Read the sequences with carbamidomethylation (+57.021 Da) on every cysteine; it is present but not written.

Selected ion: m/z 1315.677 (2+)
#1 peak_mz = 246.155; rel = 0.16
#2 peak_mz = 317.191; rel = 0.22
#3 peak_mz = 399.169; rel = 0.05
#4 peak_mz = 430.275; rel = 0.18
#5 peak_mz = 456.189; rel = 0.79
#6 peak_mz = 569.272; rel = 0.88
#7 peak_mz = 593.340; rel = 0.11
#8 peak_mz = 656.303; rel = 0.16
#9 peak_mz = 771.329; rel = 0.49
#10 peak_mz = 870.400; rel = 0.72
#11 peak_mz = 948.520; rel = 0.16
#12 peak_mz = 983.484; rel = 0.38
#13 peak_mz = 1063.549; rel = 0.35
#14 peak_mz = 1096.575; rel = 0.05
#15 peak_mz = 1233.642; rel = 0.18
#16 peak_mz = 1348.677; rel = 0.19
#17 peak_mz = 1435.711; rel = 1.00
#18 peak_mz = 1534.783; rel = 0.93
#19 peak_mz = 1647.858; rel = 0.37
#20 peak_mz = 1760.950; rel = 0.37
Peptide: LN(-17.03)GMGLSDVLIVSDAVDQNLYLAAR 0.70 or something else 0.30
Precursor neutral mass: 2629.339 Da
Explained peaks: 1435.71 -> y13; 1534.78 -> y14; 569.27 -> b6; 456.19 -> b5; 870.40 -> b9; 771.33 -> b8; 983.48 -> b10; 1647.86 -> y15; 1760.95 -> y16; 1063.55 -> y9; 317.19 -> y3; 1348.68 -> y12; 430.28 -> y4; 1233.64 -> y11; 948.52 -> y8; 246.16 -> y2; 656.30 -> b7; 593.34 -> y5; 1096.58 -> b11; 399.17 -> b4

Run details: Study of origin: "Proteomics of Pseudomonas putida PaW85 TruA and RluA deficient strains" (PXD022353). In terms of species, the sample is from Pseudomonas putida KT2440. The sample: strain: PaW85 (KT2440 isogenic); material: whole cells; genotype: truA deletion; medium: M9 glucose + casamino acids; time: mid-log phase. Enzyme used for proteolysis: trypsin. Measured on LTQ Orbitrap XL.